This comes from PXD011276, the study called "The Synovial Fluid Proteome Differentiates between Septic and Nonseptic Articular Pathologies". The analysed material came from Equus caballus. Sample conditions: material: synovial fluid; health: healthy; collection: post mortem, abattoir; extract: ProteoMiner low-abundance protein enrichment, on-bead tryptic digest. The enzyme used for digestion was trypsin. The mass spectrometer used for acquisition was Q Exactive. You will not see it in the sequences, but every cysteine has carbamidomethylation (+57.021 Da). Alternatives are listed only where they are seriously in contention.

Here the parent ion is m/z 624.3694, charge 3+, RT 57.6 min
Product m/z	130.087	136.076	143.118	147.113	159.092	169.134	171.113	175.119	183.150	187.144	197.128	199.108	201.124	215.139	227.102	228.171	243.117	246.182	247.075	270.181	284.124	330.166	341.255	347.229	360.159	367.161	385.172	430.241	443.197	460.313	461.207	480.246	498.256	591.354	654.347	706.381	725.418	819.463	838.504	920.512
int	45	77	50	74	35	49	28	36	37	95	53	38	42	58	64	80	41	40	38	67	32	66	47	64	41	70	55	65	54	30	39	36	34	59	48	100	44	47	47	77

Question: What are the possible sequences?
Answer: VKIPEGTILTLDMLTVK
Confidence: 99%

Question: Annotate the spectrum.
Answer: 130.087 y1-NH3, 147.113 y1, 228.171 b2, 246.182 y2, 284.124 int PEG, 330.166 int TLD, 341.255 b3, 347.229 y3, 360.159 int LDM, 385.172 int PEGT, 460.313 y4, 461.207 int TLDM, 498.256 int PEGTI, 591.354 y5, 706.381 y6, 725.418 b7, 819.463 y7, 838.504 b8, 920.512 y8